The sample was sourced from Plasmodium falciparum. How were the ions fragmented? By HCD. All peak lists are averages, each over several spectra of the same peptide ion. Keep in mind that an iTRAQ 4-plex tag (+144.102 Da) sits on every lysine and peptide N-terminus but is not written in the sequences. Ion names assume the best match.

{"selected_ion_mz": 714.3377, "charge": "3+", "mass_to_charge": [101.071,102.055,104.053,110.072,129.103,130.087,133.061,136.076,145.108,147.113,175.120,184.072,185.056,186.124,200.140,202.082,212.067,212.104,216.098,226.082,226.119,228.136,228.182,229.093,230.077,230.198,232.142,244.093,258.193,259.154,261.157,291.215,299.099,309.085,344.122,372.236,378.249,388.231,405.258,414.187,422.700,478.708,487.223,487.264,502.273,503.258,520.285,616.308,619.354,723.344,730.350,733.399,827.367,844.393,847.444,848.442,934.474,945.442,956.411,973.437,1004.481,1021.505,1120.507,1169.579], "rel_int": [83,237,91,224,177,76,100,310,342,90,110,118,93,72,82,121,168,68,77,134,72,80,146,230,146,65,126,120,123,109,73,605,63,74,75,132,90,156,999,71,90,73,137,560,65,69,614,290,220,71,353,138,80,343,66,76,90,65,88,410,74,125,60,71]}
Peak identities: 102.055: Imm-E | 145.108: cleaved tag | 184.072: int(SN-18) | 202.082: int(SN) | 216.098: int(EN-28) | 226.082: int(EN-18) | 229.093: int(NN) | 230.077: int(ND) | 230.198: a1 | 244.093: int(EN) | 258.193: b1 | 291.215: y1 | 372.236: b2 | 388.231: y2-17 | 405.258: y2 | 487.264: b3 | 502.273: y3-18 | 503.258: y3-17 | 520.285: y3 | 616.308: b4 | 619.354: y4 | 730.350: b5 | 733.399: y5 | 827.367: b6-17 | 844.393: b6 | 847.444: y6 | 934.474: y7 | 945.442: a7 | 956.411: b7-17 | 973.437: b7 | 1004.481: y8-17 | 1021.505: y8 | 1120.507: b8
ID: LNDENNEFSSNNVDNK - 99%
Explained intensity: 69%
Residues whose order the peaks leave open: none